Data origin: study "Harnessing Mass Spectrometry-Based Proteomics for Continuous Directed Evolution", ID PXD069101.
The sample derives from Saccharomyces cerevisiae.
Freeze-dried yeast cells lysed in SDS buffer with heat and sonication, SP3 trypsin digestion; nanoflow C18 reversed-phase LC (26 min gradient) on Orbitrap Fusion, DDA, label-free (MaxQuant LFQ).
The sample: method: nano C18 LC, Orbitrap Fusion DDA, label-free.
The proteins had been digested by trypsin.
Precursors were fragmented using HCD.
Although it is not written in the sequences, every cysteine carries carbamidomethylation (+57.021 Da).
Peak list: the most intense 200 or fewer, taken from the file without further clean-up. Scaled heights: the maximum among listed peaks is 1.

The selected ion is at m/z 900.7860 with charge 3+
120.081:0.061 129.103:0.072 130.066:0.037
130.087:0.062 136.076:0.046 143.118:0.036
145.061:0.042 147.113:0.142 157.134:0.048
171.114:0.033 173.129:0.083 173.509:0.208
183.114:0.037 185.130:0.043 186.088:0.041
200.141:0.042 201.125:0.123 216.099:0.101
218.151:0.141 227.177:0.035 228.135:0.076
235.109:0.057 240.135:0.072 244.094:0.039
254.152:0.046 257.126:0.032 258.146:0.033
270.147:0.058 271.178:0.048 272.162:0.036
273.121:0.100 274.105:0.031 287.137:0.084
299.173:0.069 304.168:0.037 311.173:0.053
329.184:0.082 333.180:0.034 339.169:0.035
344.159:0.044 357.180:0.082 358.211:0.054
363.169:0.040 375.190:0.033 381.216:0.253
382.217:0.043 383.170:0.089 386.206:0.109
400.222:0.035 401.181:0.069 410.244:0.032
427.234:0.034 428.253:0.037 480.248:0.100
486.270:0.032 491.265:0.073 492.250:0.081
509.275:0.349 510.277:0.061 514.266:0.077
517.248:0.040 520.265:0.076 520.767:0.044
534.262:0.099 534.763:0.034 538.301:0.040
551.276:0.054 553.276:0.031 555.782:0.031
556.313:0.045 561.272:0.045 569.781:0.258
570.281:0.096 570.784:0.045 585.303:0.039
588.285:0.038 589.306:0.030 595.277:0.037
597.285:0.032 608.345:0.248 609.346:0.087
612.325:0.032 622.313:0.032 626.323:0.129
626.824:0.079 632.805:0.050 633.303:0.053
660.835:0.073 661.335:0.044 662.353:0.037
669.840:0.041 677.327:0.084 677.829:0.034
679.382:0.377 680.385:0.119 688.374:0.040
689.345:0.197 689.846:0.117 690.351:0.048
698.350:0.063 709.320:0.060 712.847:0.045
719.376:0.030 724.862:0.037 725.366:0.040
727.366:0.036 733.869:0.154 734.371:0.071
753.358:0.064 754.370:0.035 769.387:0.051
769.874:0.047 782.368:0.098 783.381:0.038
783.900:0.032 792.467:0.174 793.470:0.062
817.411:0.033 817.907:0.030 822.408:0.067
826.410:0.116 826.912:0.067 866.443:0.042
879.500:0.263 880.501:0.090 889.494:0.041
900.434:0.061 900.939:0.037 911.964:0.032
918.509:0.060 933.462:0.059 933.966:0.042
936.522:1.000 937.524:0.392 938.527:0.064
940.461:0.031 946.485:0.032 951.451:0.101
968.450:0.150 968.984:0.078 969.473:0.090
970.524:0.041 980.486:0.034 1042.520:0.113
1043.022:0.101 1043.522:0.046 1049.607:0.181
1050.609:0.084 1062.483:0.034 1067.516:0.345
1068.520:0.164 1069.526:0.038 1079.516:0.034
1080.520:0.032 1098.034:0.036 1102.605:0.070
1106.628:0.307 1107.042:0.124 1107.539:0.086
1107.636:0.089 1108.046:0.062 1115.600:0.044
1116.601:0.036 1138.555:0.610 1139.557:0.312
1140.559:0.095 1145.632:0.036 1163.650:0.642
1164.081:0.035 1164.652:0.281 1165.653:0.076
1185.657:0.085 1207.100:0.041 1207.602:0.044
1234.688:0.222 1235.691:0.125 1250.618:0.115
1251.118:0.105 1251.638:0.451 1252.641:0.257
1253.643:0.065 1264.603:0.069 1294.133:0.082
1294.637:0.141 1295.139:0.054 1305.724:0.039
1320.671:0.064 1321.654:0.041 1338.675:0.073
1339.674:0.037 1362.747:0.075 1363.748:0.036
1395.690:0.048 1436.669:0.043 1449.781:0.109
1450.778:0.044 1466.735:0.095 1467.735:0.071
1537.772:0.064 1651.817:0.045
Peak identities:
mz,ion
147.11,y1 +K
333.18,y3 +GE
480.25,y4 +F
595.28,y5 +D
709.32,y6 +N
822.41,y7 +L
951.45,y8 +E
1079.52,y9 +Q
1436.67,y12 +DEL
933.46,y16++
968.98,y17++ +A
1042.52,y18++ +F
1107.04,y19++ +E
1207.10,y21++ +SI
1250.62,y22++ +S
1294.13,y23++ +S
201.13,b2 +IS
375.19,b4 +SS
129.10,y1-H2O
130.09,y1-NH3
258.15,y2-H2O
1062.48,y9-NH3
588.29,y10-NH3++
1098.03,y19-H2O++
183.11,b2-H2O
270.15,b3-H2O
357.18,b4-H2O
817.41,b8-H2O
866.44,b16-H2O++
173.13,a2
120.08,immonium F
933.97,y16++ iso1
1043.02,y18++ iso1
1043.52,y18++ iso2
1080.52,y9 iso1
1107.54,y19++ iso1
1108.05,y19++ iso2
1207.60,y21++ iso1
1251.12,y22++ iso1
1294.64,y23++ iso1
1295.14,y23++ iso2
Sequences that fit: {"ISSSIEFASLTKDELQELNDFGEK": 0.90}
Modifications: none
Elemental formula: C118H186N28O44
Precursor mass error: +6.8 ppm
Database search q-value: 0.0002
Protein's organism: Saccharomyces cerevisiae